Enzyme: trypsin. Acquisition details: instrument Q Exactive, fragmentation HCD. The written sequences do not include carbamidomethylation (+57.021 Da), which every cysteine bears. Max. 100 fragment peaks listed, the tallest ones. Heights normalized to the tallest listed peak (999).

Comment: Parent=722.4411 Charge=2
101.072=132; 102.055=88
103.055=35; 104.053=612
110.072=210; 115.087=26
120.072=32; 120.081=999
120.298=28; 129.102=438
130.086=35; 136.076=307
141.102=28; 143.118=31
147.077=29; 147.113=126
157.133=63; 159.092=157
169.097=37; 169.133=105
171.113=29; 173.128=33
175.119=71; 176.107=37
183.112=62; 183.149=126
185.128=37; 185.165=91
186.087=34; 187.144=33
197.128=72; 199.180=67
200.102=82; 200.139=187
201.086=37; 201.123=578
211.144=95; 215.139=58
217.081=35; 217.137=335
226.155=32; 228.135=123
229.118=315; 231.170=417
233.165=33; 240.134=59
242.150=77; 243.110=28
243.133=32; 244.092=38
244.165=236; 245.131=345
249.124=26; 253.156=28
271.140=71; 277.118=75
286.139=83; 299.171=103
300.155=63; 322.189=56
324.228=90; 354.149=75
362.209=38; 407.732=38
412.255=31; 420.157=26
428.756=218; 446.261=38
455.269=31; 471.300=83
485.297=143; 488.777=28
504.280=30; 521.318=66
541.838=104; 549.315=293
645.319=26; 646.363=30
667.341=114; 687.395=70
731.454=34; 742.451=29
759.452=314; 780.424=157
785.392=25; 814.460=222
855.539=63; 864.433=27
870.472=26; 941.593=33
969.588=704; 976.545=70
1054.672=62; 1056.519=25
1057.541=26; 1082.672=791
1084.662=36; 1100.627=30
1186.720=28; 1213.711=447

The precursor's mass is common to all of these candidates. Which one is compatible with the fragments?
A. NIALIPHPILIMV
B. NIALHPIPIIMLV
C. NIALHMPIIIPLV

NIALHPIPIIMLV, choice B. Compare the matched b and y ions: 11 for A, 14 for B and 6 for C.

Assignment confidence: 0.99
Assignments:
y2	231.170
y3	362.209
b2	228.135
b3	299.171
b4	412.255
b5	549.315
b6	646.363
b7	759.452
b8^2	428.756
b9	969.588
b9^2	485.297
b10	1082.672
b10^2	541.838
b11	1213.711
a2	200.139
a5	521.318
a7	731.454
a9	941.593
a10	1054.672
internal ALH	322.189
internal IPI	324.228
internal PIIM	455.269
internal IIML	471.300
immonium M	104.053
immonium H	110.072